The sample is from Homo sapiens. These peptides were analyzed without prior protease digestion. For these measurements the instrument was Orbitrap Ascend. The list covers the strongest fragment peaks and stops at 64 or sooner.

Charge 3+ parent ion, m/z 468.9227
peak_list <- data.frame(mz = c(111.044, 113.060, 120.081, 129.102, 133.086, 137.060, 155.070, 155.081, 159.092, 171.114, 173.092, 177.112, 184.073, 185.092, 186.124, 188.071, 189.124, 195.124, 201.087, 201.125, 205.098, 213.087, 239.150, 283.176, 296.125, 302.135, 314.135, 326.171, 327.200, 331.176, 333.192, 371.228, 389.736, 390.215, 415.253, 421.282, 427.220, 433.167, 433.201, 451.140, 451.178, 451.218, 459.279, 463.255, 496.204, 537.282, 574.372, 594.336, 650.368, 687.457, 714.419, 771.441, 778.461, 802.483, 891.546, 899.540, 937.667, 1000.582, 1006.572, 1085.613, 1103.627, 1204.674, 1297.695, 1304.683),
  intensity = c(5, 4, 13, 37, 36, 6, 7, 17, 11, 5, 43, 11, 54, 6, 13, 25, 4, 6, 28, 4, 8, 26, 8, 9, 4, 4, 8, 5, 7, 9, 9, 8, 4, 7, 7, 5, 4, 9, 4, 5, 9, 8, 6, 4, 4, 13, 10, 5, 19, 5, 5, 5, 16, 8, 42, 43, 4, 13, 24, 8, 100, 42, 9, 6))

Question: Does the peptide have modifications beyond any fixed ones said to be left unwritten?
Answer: No, none to report.

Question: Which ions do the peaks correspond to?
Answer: y9 (1103.63) | a2 (173.09) | y10 (1204.67) | y7 (891.55) | b2 (201.09) | internal PD (213.09) | y8 (1006.57) | y5 (650.37) | y6 (778.46) | internal GK (186.12) | y4 (537.28) | imm. F (120.08) | imm. W (159.09) | y2 (333.19) | internal TPD (314.14) | y9-H2O (1085.61) | y1 (205.10) | y3 (390.22) | internal PD-CO (185.09) | internal PDI (326.17) | internal PDIKLF (714.42) | b3 (302.14) | internal TPDI (427.22) | internal TPD-H2O (296.13) | y6++ (389.74) | b5-H2O (496.20)

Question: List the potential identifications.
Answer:
- AETPDIKLFGKW	secure, 99%